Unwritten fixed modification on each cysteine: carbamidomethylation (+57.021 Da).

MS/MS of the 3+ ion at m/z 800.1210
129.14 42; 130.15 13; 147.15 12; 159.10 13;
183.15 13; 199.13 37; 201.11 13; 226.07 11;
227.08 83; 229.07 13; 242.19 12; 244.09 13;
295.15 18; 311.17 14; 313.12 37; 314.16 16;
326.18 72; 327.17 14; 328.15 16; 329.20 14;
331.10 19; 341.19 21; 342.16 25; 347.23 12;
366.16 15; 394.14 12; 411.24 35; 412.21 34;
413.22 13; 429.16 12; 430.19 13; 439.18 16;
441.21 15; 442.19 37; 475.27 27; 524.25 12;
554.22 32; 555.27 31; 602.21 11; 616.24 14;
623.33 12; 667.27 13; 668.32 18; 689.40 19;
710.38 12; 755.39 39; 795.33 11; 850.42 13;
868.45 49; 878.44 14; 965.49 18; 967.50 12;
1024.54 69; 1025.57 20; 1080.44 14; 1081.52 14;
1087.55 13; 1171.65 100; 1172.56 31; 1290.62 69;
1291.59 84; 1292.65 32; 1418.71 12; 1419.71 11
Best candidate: PEVIDLISLKPLDFETIGASIK
Match confidence: firm, 99%
Other contenders: none
Formula: C111H184N24O34
Theoretical neutral mass: 2397.3407 Da
Mass error: +0.2 ppm
Bond coverage: 13 of 21
Peptide ends: one end was not made by the enzyme
Order taken from the database: P1-E2, I7-L9, P11-L12, F14-E15, T16-I17, G18-A19, S20-I21
Identified fragments:
* 129.14 = y1-H2O
* 147.15 = y1
* 199.13 = a2
* 227.08 = b2
* 242.19 = y2-H2O
* 326.18 = b3
* 347.23 = y3
* 411.24 = a4
* 439.18 = b4
* 475.27 = y5
* 554.22 = b5
* 667.27 = b6
* 689.40 = y7
* 710.38 = y13^2
* 965.49 = y9
* 1080.44 = y10
* 1290.62 = y12
* 1418.71 = y13
* 1419.71 = y13 13C

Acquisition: Organism of origin: Trichodesmium erythraeum IMS101. Conditions of this sample: strain: IMS101. Enzyme used for proteolysis: trypsin. What were the spectra measured on? Orbitrap Fusion. MS2 resolution: low (0.5 m/z tolerance).